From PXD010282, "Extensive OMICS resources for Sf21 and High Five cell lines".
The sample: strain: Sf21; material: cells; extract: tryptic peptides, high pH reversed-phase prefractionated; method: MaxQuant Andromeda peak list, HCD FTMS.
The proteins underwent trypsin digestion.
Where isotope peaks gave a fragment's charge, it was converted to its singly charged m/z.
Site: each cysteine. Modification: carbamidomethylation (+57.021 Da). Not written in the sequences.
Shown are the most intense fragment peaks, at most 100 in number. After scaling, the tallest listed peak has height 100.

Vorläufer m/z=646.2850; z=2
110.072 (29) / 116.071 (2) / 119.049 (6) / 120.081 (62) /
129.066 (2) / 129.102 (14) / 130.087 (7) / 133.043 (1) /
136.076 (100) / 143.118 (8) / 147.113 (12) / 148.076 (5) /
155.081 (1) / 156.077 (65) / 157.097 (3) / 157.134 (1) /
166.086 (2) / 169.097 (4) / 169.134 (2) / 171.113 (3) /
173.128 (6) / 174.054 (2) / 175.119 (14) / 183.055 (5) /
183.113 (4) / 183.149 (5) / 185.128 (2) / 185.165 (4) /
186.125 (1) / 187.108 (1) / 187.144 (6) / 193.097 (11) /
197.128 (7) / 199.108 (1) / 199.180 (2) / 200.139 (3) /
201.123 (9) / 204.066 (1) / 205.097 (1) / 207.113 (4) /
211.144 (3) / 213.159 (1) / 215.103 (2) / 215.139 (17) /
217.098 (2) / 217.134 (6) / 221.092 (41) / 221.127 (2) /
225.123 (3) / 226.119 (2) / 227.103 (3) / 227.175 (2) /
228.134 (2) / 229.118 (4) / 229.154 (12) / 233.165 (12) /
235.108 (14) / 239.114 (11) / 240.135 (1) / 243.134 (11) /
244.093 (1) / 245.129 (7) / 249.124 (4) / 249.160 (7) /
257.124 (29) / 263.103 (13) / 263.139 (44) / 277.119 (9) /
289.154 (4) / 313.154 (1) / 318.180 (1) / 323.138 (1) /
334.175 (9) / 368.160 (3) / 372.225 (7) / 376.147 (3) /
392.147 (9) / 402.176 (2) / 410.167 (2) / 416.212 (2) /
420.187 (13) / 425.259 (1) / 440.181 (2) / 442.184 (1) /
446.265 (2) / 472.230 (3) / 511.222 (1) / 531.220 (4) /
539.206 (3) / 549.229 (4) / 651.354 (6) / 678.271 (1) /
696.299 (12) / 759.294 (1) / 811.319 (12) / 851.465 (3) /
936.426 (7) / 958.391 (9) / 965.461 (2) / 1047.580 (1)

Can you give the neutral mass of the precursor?
Neutral mass: 1290.555 Da; formula: (m/z − 1.00728) × 2.

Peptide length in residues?
Residues: 10.

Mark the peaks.
156.077: y1 +H
257.124: y2 +T
420.187: y3 +Y
549.229: y4 +E
696.299: y5 +F
811.319: y6 +D
958.391: y7 +F
221.092: b2 +YG
334.175: b3 +L
239.114: y2-H2O
402.176: y3-H2O
531.220: y4-H2O
193.097: a2
143.118: GL-CO internal
171.113: GL internal
235.108: FD-CO internal
249.124: FE-CO internal
263.103: FD internal
277.119: FE internal
318.180: GLF internal
392.147: DFE internal
410.167: FDF internal
440.181: FEY internal
110.072: imm H
120.081: imm F
136.076: imm Y

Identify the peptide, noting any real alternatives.
YGLFDFEYTH
Est. probability: 99%
Lower-ranked matches: none in contention

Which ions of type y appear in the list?
y1, y2, y3, y4, y5, y6 and y7.

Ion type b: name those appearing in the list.
b2 and b3.

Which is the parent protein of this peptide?
SFRICE_013406 (SFRICE_013406, A0A2H1WEN9, Spodoptera frugiperda), residues 69 to 78 (shared; other genes: 1).